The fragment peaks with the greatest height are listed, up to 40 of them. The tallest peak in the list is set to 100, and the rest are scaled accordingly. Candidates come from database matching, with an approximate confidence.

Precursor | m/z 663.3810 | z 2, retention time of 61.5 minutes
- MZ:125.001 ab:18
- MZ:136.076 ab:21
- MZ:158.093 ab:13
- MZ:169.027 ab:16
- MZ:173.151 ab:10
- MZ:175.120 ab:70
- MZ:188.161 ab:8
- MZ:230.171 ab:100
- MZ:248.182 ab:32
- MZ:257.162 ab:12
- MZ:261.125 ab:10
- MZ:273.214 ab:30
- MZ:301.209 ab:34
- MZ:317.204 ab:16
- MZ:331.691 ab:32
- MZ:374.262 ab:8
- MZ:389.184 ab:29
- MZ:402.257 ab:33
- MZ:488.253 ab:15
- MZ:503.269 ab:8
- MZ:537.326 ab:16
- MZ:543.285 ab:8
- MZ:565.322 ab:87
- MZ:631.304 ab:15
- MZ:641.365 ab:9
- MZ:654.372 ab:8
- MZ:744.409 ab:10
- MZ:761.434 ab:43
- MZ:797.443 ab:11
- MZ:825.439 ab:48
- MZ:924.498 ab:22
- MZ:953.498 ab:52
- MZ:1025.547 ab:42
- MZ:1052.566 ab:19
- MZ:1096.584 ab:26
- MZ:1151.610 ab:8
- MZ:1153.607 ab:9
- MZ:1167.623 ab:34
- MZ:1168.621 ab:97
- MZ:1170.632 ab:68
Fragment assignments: imm. Y (136.076), y1-NH3 (158.093), y1 (175.120), intact tag (230.171), y2-NH3 (257.162), int. YP (261.125), a1 (273.214), b1 (301.209), a2 (374.262), int. PYQ (389.184), b2 (402.257), int. PYQV (488.253), a3 (537.326), b3 (565.322), parent-H2O 2+ (654.372), y6-NH3 (744.409), y6 (761.434), a5 (797.443), b5 (825.439), y7 (924.498), b6 (953.498), y8 (1025.547), b7 (1052.566)
Suggested sequence: (+229.16)-ATYPYQVVR, 0.99
Elemental formula: C59[13C]4H97N14[15N]O16; Monoisotopic mass: 1324.7342 Da; Intensity explained: 64%; Bonds covered: 7 of 8; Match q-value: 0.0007; Species: Homo sapiens; Specificity: one end was not made by the enzyme; Order not fixed by the main ion series: P4-Y5

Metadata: The specimen is from Homo sapiens. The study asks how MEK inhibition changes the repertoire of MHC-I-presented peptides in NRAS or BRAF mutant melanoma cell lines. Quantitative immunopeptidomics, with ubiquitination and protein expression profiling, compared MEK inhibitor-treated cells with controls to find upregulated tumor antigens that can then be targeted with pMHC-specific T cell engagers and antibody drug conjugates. Recorded for this sample: strain: SK-MEL-28; material: melanoma cells. Proteolysis was carried out with trypsin. Spectra were recorded on Orbitrap Exploris 480 using HCD fragmentation.